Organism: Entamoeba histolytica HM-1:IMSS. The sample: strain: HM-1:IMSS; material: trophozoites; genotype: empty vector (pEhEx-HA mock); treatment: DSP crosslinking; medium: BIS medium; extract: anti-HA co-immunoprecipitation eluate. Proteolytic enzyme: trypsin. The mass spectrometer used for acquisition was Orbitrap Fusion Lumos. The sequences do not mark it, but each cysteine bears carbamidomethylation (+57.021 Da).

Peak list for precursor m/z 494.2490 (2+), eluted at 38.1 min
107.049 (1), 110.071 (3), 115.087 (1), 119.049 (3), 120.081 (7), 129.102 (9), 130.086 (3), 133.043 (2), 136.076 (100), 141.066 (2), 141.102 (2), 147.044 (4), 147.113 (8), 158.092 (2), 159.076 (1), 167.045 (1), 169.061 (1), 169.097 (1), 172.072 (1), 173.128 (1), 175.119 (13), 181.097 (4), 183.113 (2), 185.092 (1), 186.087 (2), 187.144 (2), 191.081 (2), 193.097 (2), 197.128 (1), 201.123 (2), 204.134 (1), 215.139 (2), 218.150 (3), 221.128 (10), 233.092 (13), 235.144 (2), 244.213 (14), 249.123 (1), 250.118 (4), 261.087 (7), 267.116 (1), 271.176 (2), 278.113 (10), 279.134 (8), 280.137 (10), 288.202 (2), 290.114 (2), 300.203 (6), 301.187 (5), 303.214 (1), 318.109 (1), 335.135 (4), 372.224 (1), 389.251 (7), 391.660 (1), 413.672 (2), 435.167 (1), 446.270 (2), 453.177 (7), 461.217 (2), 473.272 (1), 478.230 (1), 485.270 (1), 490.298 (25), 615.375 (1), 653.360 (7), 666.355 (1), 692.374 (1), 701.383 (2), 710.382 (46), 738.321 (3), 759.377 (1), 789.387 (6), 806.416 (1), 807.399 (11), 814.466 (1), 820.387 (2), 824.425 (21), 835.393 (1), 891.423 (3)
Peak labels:
175.119,y1 +R
288.202,y2 +L
389.251,y3 +T
490.298,y4 +T
653.360,y5 +Y
710.382,y6 +G
824.425,y7 +N
278.113,b2 +YN
335.135,b3 +G
158.092,y1-NH3
271.176,y2-NH3
372.224,y3-NH3
473.272,y4-NH3
692.374,y6-H2O
806.416,y7-H2O
807.399,y7-NH3
261.087,b2-NH3
318.109,b3-NH3
250.118,a2
172.072,int NG
187.144,int TL-CO
197.128,int TL-H2O
215.139,int TL
136.076,Imm-Y
Match: YNGYTTLR
Reliability: 0.99
PTMs: none | Formula: C44H66N12O14 | Theoretical neutral mass: 986.4821 Da | Mass error: +1.3 ppm | Share of listed intensity explained: 60% | Protein match: Uncharacterized protein (EHI_044360, C4M783) | Organism: Entamoeba histolytica | Observed mass: 986.483 Da